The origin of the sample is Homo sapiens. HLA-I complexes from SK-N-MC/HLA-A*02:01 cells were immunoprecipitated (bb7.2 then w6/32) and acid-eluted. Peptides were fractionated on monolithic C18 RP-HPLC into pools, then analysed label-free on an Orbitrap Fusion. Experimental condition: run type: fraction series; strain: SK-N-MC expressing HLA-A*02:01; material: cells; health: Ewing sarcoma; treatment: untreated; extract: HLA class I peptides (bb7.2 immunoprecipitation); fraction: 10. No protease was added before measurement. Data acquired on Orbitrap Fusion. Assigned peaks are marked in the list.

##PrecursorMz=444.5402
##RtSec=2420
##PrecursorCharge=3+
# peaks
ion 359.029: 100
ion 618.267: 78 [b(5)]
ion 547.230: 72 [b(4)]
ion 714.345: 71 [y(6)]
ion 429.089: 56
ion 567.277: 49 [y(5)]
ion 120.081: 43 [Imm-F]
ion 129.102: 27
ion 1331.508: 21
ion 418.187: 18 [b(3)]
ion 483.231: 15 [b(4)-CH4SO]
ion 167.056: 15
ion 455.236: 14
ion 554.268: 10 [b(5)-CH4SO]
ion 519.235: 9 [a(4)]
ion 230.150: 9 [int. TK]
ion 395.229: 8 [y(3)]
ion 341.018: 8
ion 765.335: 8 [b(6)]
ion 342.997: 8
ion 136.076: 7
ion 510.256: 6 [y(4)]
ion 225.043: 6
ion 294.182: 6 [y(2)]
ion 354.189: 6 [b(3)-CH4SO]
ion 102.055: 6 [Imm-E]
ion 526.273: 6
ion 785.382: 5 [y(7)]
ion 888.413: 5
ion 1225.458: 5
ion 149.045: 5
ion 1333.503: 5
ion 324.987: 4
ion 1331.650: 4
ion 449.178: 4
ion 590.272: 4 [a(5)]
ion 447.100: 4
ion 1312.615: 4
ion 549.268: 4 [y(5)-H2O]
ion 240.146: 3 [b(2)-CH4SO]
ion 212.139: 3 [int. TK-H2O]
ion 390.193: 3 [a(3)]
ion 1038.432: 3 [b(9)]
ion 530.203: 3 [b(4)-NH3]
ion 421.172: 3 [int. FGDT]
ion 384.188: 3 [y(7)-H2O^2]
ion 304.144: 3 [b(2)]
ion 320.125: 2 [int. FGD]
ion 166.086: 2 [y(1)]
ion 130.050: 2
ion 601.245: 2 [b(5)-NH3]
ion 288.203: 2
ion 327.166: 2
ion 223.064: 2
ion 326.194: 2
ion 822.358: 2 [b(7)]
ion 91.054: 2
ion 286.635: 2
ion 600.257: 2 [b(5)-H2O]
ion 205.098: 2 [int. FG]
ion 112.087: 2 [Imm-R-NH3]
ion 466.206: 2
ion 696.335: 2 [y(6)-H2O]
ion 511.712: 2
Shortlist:
1. RM[Oxidation]NEAFGDTKF (prob. 99%)
Elemental formula: C57H86N16O19S
Monoisotopic mass: 1330.5976 Da
Backbone bonds with an ion: 9 of 10
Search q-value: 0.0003